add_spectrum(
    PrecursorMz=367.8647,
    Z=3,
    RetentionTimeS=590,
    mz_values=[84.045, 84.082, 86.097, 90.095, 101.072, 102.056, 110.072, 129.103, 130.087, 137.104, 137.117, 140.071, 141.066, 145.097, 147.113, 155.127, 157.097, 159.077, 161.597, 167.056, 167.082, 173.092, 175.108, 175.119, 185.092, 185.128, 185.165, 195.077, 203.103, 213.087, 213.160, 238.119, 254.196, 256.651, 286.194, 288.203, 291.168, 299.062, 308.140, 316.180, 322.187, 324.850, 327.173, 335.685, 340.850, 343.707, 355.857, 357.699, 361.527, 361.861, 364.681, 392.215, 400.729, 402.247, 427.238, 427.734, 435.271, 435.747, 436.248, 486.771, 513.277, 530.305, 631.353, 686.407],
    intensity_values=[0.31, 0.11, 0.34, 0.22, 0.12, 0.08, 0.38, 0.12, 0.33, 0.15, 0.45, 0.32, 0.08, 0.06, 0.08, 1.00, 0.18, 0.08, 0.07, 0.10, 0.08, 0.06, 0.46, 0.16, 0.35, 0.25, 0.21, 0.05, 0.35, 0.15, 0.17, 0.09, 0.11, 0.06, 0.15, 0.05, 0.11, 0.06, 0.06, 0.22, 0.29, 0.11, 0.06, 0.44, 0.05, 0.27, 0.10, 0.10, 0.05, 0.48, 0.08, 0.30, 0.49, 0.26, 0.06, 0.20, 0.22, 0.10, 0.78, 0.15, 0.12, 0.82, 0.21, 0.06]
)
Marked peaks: 185.128 is y1 +R(+10.01), 322.187 is y2 +H, 161.597 is y2^2, 435.271 is y3 +I, 286.194 is y4^2 +K(+8.01), 686.407 is y5 +D, 343.707 is y5^2, 400.729 is y6^2 +N, 436.248 is y7^2 +A, 291.168 is y7^3, 486.771 is y8^2 +T, 324.850 is y8^3, 392.215 is y6-17^2, 427.238 is y7-18^2, 427.734 is y7-17^2, 213.087 is b2-18, 102.056 is a1, 203.103 is a2, 361.861 is prec-18^3, 84.045 is immonium E-18, 86.097 is immonium L/I, 110.072 is immonium H
Best candidate: ETANDK(+8.01)IHR(+10.01)
Confidence in the match: firm
Formula: C32[13C]12H74N10[15N]6O16; Precursor mass error: +2.7 ppm; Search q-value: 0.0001; Residues whose order the peaks leave open: none

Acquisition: Species: Drosophila melanogaster. Conditions of this sample: strain: S2R+; material: cells; silac mix: Hakai knockdown (heavy) vs lacZ control knockdown (light), forward. Proteolysis: trypsin. MS instrument: Q Exactive Plus | fragmentation: HCD.